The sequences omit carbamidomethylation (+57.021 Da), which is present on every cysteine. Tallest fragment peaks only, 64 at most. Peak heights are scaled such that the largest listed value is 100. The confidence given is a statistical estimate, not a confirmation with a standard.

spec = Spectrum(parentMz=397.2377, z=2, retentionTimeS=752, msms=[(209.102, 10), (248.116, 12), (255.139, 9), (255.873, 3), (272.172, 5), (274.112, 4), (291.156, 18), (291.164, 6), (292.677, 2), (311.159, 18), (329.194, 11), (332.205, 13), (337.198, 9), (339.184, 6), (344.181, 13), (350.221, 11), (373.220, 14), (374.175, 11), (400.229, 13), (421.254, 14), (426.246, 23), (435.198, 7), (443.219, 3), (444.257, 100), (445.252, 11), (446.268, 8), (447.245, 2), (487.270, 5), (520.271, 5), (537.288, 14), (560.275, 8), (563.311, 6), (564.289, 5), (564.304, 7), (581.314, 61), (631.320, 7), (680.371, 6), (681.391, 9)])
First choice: LVHATPR
Certainty: 99%
Other possibilities: none
Mods: none; Elemental formula: C35H60N12O9; Calculated mass: 792.4606 Da; Precursor mass error: +0.3 ppm; Cleavages seen: 5 of 6; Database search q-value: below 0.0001; Species: Caulobacter vibrioides; Stretches of unproven order: P6-R7
Peak identities: int(HA) at 209.10, y2 at 272.17, y5^2 at 291.16, b3-18 at 332.21, b3 at 350.22, y3 at 373.22, b4 at 421.25, y4-18 at 426.25, y4 at 444.26, y5-18 at 563.31, y5-17 at 564.29, y5 at 581.31, y6 at 680.37

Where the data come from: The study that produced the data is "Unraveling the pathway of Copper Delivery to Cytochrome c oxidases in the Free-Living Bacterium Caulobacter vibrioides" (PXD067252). Sample species: Caulobacter vibrioides NA1000. Recorded for this sample: strain: NA1000; material: whole cells. The digestion used trypsin. These spectra were measured on timsTOF Pro.